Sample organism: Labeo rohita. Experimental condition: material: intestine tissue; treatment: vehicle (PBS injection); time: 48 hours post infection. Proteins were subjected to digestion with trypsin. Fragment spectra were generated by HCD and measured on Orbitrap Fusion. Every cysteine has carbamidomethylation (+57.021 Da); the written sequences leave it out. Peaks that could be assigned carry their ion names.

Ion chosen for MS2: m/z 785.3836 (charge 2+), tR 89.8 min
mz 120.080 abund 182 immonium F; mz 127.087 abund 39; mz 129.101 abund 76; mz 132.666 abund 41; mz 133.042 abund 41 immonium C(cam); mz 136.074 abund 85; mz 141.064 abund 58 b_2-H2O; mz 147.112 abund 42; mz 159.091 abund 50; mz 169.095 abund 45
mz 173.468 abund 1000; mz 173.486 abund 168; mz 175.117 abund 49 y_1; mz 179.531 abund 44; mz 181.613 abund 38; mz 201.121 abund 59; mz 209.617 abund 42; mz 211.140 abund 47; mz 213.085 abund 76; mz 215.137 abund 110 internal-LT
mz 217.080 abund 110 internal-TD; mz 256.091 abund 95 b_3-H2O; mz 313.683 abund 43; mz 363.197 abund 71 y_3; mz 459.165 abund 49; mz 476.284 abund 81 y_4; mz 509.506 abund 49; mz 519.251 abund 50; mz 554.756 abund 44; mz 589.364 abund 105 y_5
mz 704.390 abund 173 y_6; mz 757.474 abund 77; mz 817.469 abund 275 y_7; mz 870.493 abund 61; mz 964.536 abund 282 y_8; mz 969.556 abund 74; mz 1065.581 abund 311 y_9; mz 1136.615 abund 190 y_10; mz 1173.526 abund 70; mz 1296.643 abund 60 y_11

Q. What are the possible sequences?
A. GTDCATFIDILTSR (99%)

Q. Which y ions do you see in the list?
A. y1, y3, y4, y5, y6, y7, y8, y9, y10 and y11.

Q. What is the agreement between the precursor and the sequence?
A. The mass error is +1.4 ppm, as the calculated m/z is 785.3825.